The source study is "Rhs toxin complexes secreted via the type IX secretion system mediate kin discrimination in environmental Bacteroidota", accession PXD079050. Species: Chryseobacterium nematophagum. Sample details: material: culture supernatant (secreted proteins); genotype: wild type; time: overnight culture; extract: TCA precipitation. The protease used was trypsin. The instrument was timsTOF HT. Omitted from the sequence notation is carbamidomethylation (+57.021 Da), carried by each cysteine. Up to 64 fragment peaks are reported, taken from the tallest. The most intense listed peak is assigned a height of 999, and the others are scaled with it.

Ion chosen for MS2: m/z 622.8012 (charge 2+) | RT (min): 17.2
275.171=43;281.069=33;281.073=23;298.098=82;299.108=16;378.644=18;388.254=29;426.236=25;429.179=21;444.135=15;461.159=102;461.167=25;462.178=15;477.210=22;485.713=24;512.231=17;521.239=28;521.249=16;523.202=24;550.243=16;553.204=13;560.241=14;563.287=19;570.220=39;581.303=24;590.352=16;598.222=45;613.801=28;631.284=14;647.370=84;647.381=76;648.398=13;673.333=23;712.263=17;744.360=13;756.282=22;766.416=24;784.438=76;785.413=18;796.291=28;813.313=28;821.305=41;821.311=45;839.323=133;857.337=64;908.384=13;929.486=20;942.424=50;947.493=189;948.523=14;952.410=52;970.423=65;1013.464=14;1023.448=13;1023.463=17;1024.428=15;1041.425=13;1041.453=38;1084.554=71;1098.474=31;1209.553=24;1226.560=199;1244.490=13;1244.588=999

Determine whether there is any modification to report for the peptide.
Nope.

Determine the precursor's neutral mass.
1243.588 Da = 2 × (m/z − 1.00728).

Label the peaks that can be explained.
275.171 y(3)+, 388.254 y(4)+, 590.352 y(6)+, 647.370 y(7)+, 784.438 y(8)+, 947.493 y(9)+, 1084.554 y(10)+, 298.098 b(2)+, 461.159 b(3)+, 598.222 b(4)+, 756.282 b(6)+, 378.644 b(6)++, 857.337 b(7)+, 429.179 b(7)++, 970.423 b(8)+, 485.713 b(8)++, 1041.453 b(9)+, 521.239 b(9)++, 1098.474 b(10)+, 766.416 y(8)-H2O+, 929.486 y(9)-H2O+, 839.323 b(7)-H2O+, 952.410 b(8)-H2O+, 1023.448 b(9)-H2O+, 512.231 b(9)-H2O++, 570.220 a(4)+, 942.424 a(8)+, 1013.464 a(9)+, 613.801 p-H2O++, 1244.588 p+

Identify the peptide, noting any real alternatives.
1. CHYHGTTIAGK, secure